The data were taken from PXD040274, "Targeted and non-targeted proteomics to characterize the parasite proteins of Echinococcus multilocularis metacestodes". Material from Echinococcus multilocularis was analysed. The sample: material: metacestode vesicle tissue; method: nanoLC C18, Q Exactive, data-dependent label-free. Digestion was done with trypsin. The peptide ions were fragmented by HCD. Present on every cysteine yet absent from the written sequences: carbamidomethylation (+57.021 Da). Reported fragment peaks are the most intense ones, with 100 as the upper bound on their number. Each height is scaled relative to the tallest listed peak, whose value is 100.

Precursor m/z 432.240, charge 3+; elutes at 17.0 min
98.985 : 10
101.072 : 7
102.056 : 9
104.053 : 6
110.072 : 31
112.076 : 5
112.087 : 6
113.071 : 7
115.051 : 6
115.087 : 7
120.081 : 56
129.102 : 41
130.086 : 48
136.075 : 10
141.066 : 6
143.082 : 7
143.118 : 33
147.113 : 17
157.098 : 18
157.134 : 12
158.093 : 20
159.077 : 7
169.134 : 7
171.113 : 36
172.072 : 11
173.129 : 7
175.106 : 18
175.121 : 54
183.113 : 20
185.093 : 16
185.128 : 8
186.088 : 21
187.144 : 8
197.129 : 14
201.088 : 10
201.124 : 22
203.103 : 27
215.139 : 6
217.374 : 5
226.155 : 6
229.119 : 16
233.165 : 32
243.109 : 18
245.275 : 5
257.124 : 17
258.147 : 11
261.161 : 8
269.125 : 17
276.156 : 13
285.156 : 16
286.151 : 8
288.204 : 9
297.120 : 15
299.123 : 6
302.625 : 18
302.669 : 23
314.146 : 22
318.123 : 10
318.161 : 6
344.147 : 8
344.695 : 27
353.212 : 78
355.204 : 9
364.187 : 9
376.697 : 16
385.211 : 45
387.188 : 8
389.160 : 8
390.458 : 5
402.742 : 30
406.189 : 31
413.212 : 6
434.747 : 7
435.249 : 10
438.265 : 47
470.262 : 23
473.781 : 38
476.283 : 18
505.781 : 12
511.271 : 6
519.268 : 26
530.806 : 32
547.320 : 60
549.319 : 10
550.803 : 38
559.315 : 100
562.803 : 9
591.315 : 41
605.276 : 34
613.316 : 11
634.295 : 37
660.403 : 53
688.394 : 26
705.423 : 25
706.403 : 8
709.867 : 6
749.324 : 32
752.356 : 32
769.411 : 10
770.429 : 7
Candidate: LGNAAVPPRPM(ox)R [confident]
Modified residues: oxidation on M11; Chemical formula: C55H95N19O15S; Monoisotopic mass: 1293.6976 Da; Bond coverage: 7 of 11; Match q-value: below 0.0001; Source protein: Gelsolin (EmuJ_000882300, A0A068Y9I0); Residues: 249-260
Peak labels: imm(M) = 104.05, imm(R-NH3) = 112.09, a2+ = 143.12, y1-NH3+ = 158.09, b2+ = 171.11, y1+ = 175.12, b3+ = 285.16, y6-CH4SO++ = 353.21, y6-NH3++ = 376.70, y6++ = 385.21, y7++ = 434.75, y8-CH4SO++ = 438.27, y8++ = 470.26, y9-CH4SO++ = 473.78, y9++ = 505.78, y10-CH4SO++ = 530.81, y11-CH4SO++ = 559.32, y10++ = 562.80, y11++ = 591.32, y6+ = 769.41
Likely interfering peptide: LDDIACR, 2+, precursor 431.71. Ions: b2+ = 229.12, b3+ = 344.15, y3+ = 406.19, y4+ = 519.27, y5+ = 634.30, y6+ = 749.32